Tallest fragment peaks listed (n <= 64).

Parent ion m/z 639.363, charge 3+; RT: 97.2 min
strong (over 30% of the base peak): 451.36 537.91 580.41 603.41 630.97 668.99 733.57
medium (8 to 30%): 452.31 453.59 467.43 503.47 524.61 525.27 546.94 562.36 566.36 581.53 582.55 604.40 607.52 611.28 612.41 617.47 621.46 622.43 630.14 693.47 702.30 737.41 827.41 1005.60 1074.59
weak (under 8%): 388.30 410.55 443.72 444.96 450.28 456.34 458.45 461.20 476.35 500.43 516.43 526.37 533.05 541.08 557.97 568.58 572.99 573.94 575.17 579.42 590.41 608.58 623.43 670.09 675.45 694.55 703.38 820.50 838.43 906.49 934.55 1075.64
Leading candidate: (+304.21)-VEMEIVSMLEK(+304.21)
Match probability: 0.99
Next best: nothing close
Calculated monoisotopic mass: 1915.0656 Da
Protein: Tropomodulin-1 (TMOD1, P28289)
Taxon: Homo sapiens
Order taken from the database: V1-I5
Assigned peaks:
| m/z | ion |
|---|---|
| 451.36 | y1 |
| 452.31 | y1 M+1 |
| 456.34 | y5 2+ |
| 503.47 | b6 2+ |
| 537.91 | b7-H2O 2+ |
| 546.94 | b7 2+ |
| 562.36 | y7 2+ or y2-H2O |
| 580.41 | y2 |
| 581.53 | y2 M+1 |
| 603.41 | b8-H2O 2+ |
| 612.41 | b8 2+ |
| 668.99 | b9 2+ |
| 675.45 | y3-H2O |
| 693.47 | y3 |
| 694.55 | y3 M+1 |
| 733.57 | b10 2+ |
| 906.49 | b5 |
| 1005.60 | b6 |
| 1074.59 | b7-H2O |
| 1075.64 | b7-H2O M+1 |

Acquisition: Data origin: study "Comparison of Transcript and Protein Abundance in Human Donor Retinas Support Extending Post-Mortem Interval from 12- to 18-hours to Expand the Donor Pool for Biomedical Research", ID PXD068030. Material from Homo sapiens was analysed. Experimental condition: material: retina (macular punch inferior to fovea); mixed in multiplex: post-mortem interval 12 h and 18 h, 7 donors; fraction: high pH fraction 29% acetonitrile. The proteins had been digested by trypsin. Spectra from Orbitrap Eclipse, fragmentation method CID. Fragments were measured at unit resolution, so match them within 0.5 m/z.